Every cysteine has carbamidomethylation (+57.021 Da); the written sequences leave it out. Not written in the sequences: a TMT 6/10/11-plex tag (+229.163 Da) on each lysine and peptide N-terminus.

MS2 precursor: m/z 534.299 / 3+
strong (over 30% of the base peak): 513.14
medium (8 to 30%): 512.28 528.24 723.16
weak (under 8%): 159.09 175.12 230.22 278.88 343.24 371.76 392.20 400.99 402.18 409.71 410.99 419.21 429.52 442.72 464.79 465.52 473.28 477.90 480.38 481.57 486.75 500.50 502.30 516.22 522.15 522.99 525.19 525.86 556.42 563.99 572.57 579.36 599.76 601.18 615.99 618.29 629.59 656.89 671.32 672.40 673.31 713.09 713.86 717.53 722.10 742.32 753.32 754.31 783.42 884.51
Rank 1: FGLAVTGM(+15.99)VHPAR (fairly confident)
Intensity explained: 13%
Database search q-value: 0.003
Protein match: Selenide (PAPYR_6069, A0ABQ8UND8)
Precursor neutral mass: 1599.875 Da
Order taken from the database: F1-A4, G7-M8, P11-A12
Assigned peaks:
y3	343.24
b6++	409.71
b7-H2O++	429.52
y4	480.38
b8++	512.28
b4	618.29
b12++	713.86
b5	717.53

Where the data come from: The biological material was derived from Paratrimastix pyriformis. Proteins were proteolysed with trypsin. Fragmentation was carried out by CID, with Orbitrap Fusion as the instrument. The fragment scans are low resolution (about ±0.5 m/z).